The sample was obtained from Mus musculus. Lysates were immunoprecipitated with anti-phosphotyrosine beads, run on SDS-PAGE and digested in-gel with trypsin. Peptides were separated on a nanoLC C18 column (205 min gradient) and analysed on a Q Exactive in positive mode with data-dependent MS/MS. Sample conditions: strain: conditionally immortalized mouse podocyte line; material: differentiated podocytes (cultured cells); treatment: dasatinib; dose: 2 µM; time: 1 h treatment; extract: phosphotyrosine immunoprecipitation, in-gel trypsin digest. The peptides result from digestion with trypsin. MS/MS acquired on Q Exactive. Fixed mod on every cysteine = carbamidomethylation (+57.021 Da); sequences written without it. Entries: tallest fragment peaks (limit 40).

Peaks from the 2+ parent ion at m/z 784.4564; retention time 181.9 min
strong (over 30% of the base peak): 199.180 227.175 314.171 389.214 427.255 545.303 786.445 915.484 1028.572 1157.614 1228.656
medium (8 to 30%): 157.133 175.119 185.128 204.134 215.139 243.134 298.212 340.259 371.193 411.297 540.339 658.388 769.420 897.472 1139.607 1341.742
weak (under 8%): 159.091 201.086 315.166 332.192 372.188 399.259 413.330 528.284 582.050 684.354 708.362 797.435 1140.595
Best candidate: LIAELERKELEPK [probable]
Modifications: none
Monoisotopic mass: 1566.8981 Da
Error: +0.1 ppm
Cleavages seen: 4 of 12
Protein match: Centrosomal protein of 290 kDa (Cep290, Q6A078)
Protein's organism: Mus musculus
Observed mass: 1566.898 Da
Order taken from the database: E6-K13
What each peak is:
227.175 → b2+
199.180 → a2+
1028.572 → y8+
427.255 → b4+
314.171 → int. IAE
1341.742 → y11+
298.212 → b3+
540.339 → b5+
399.259 → a4+